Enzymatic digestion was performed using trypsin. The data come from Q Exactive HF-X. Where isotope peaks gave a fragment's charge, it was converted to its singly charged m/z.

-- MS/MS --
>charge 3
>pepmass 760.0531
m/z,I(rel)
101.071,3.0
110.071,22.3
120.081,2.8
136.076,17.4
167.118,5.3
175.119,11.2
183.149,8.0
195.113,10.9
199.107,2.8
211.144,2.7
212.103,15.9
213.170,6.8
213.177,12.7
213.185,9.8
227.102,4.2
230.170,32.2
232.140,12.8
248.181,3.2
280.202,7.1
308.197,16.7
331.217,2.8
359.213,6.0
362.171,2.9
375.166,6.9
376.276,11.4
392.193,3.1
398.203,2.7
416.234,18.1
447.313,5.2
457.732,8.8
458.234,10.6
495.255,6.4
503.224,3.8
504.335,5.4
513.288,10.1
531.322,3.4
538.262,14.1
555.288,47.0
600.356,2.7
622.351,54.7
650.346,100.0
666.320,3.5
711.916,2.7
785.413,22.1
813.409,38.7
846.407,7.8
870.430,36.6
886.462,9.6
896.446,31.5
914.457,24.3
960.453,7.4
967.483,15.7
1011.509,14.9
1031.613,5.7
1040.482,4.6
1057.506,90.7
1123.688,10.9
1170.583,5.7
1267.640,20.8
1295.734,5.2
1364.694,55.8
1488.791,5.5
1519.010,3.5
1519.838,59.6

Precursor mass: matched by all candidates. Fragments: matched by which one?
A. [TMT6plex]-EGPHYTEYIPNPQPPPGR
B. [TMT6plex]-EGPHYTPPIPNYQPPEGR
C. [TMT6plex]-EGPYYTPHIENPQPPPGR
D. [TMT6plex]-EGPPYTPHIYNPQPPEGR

B, i.e. [TMT6plex]-EGPHYTPPIPNYQPPEGR.

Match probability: 99%
Fragment annotation:
ion	m/z
y1 +R	175.12
y2 +G	232.14
y4 +PE	458.23
y5 +P	555.29
y7 +YQ	846.41
y8 +N	960.45
y9 +P	1057.51
y10 +I	1170.58
y11 +P	1267.64
y12 +P	1364.69
b1 +[TMT6plex]-E	359.21
b2 +G	416.23
b3 +P	513.29
b4 +H	650.35
b5 +Y	813.41
b6 +T	914.46
b6 2+	457.73
b7 +P	1011.51
y5-NH3	538.26
y6-NH3	666.32
y9-NH3	1040.48
b5-H2O 2+	398.20
b6-H2O	896.45
a1	331.22
a4	622.35
a5	785.41
a6	886.46
internal-PP-CO	167.12
internal-PI-CO	183.15
internal-PP	195.11
internal-TP	199.11
internal-PI	211.14
internal-PN	212.10
internal-PE	227.10
internal-PPI	308.20
internal-YTP	362.17
internal-PNY	375.17
internal-PNYQ	503.22
immonium Q	101.07
immonium H	110.07
immonium Y	136.08
tag ion	230.17